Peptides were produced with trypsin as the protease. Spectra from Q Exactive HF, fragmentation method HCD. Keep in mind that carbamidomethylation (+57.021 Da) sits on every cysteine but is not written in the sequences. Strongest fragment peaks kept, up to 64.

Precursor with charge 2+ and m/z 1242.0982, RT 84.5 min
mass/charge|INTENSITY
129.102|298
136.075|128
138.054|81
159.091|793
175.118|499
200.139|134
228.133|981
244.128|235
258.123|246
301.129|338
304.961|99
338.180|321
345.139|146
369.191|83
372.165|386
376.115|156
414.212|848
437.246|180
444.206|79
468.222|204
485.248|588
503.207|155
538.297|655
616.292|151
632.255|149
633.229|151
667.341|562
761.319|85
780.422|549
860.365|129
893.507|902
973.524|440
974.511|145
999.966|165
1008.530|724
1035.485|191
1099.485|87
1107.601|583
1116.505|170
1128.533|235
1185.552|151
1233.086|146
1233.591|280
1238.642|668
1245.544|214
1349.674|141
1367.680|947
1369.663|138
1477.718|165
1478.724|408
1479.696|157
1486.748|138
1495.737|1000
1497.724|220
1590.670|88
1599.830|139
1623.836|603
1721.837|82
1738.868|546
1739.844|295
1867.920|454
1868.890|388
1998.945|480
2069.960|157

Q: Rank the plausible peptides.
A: INWAMEDKQEMVDIIETVYR
Conf.: 0.99

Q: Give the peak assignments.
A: 175.12 [y1]; 338.18 [y2]; 437.25 [y3]; 538.30 [y4]; 667.34 [y5]; 780.42 [y6]; 893.51 [y7]; 1008.53 [y8]; 1107.60 [y9]; 1238.64 [y10]; 1367.68 [y11]; 1495.74 [y12]; 1623.84 [y13]; 1738.87 [y14]; 1867.92 [y15]; 1998.95 [y16]; 999.97 [y16^2]; 2069.96 [y17]; 1035.49 [y17^2]; 1128.53 [y18^2]; 1185.55 [y19^2]; 228.13 [b2]; 414.21 [b3]; 485.25 [b4]; 616.29 [b5]; 860.37 [b7]; 1116.51 [b9]; 1245.54 [b10]; 1590.67 [b13]; 1349.67 [y11-18]; 1477.72 [y12-18]; 1478.72 [y12-17]; 1721.84 [y14-17]; 468.22 [b4-17]; 1099.49 [b9-17]; 200.14 [a2]; 1233.09 [p-18^2]; 1233.59 [p-17^2]; 244.13 [int. DK]; 258.12 [int. WA]; 301.13 [int. NW]; 372.17 [int. NWA]; 376.12 [int. MED]; 503.21 [int. NWAM]; 136.08 [immonium Y]; 159.09 [immonium W]

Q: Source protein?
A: Thioredoxin-like protein 4A (Txnl4a, P83877), residues 102 to 121.

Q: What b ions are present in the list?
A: b2, b3, b4, b5, b7, b9, b10 and b13.